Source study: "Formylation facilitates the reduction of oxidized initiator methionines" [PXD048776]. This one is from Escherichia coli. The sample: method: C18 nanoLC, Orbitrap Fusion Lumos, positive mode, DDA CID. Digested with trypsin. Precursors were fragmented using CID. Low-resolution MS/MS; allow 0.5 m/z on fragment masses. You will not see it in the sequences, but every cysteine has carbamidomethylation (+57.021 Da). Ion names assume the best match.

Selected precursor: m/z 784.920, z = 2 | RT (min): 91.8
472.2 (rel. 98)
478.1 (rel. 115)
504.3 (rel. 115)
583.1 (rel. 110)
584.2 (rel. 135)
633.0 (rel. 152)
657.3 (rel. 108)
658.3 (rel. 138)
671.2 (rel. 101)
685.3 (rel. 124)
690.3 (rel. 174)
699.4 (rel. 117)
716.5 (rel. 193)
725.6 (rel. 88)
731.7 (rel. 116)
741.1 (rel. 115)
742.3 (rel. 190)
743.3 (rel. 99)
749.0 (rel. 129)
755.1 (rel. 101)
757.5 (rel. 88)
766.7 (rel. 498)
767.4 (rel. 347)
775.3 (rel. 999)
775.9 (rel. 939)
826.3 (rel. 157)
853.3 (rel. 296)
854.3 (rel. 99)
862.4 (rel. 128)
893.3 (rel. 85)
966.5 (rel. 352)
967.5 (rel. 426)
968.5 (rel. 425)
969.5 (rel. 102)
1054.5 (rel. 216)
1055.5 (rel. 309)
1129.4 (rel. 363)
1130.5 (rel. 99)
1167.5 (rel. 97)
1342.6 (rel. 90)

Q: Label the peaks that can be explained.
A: y_4 = 504.3, y_6 +GE = 690.3, y_7 +Y = 853.3, y_8 +I = 966.5, y_9 +Y = 1129.4, b_6 = 716.5, b_6-NH3 = 699.4, b_7-NH3 = 862.4, precursor-H2O^2+ = 775.9, y_7 iso1 = 854.3, y_9 iso1 = 1130.5

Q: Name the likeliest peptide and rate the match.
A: LNLVYIYGESLER (confidence 0.99)

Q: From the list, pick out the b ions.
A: b6.

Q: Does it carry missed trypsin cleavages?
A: None were missed.

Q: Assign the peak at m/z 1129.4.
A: The annotation at m/z 1129.4 is y_9, which stands for the last 9 residues (YIYGESLER), charge 1+.

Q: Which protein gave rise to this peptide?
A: Phosphoglycerol transferase I (mdoB, Q8XB59), residues 162 to 174.